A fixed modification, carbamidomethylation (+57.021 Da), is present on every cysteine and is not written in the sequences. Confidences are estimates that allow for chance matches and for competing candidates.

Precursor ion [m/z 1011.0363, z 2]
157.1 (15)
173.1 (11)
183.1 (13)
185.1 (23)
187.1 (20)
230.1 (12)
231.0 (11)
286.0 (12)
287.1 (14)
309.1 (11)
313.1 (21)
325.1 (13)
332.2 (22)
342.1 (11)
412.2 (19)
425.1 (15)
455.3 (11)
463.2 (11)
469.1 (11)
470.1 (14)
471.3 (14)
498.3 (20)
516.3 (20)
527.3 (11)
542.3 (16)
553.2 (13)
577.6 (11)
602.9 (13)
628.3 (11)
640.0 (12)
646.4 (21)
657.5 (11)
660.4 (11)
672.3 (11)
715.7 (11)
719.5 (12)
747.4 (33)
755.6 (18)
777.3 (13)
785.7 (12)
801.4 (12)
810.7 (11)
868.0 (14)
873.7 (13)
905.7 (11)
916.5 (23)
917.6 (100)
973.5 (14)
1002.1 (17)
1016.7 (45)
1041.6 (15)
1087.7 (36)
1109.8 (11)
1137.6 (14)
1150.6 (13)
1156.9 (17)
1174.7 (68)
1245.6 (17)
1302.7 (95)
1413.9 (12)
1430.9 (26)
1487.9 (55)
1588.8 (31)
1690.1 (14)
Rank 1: AIFTTGQGASAVGLTAYVQR(+10)
Estimated confidence: 99%
Mods: a heavy SILAC label on R20 | Precursor mass error: -1.8 ppm | From protein: DNA replication licensing factor MCM2 (MCM2, P49736) | Position in protein: 543-562 | Organism: Homo sapiens | Order taken from the database: A1-F3, G13-L14, A16-Y17, Q19-R20
Matched peaks: 917.6 -> y8, 1302.7 -> y13, 1174.7 -> y11, 1487.9 -> y15, 1016.7 -> y9, 1087.7 -> y10, 747.4 -> y6, 1588.8 -> y16, 1430.9 -> y14, 916.5 -> b10-H2O, 185.1 -> y1 or b2, 332.2 -> b3, 646.4 -> y5, 313.1 -> y2, 516.3 -> b5-H2O, 412.2 -> y3, 1002.1 -> prec-H2O 2+, 1245.6 -> y12, 157.1 -> a2, 1690.1 -> y17, 719.5 -> b7, 628.3 -> y5-H2O

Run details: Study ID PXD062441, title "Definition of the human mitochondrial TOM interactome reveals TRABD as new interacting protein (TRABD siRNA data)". The specimen is from Homo sapiens. Sample details: strain: HEK293 Flp-In T-REx; material: whole cell lysate; medium: SILAC DMEM high glucose with 10% dialyzed FBS; time: 72 h after siRNA transfection; silac mix: TRABD siRNA versus non-targeting siRNA. Proteins were subjected to digestion with trypsin. Peptides were fragmented with HCD and the spectra were recorded on Orbitrap Ascend. Fragment masses are of low resolution, good to about 0.5 m/z.